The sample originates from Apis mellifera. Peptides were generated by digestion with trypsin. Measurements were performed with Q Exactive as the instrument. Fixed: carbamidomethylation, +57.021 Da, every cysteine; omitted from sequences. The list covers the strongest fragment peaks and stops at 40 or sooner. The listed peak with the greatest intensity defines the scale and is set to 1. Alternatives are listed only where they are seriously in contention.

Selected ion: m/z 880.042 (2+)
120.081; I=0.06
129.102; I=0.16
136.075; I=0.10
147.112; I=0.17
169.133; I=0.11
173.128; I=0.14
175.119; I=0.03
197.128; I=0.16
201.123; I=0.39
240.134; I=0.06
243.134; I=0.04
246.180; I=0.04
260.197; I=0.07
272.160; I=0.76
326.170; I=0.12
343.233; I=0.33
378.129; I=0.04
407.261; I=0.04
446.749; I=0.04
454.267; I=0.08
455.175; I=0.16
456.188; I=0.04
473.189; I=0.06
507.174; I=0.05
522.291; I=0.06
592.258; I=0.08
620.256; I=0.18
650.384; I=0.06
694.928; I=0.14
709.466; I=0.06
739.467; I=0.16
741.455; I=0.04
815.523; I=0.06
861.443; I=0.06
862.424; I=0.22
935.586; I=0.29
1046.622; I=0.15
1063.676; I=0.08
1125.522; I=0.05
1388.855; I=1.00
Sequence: TVAVPVEKPVPVTVPVK, probability 0.99
Mods: none; Molecular formula: C83H143N19O22; Theoretical neutral mass: 1758.0655 Da; Protein's organism: Apis mellifera; Order not fixed by the main ion series: T1-V2, P5-E7, P9-V10, P11-V14
Peak identities: y13+ (1388.86); b3+ (272.16); b2+ (201.12); y3+ (343.23); y9+ (935.59); y1+ (147.11); y7+ (739.47); VP internal (197.13); y1-H2O+ (129.10); a2+ (173.13); y13++ (694.93); PVE internal (326.17); VP-CO internal (169.13); y10+ (1063.68); PVEK internal (454.27); b13-H2O++ (650.38); y2+ (246.18)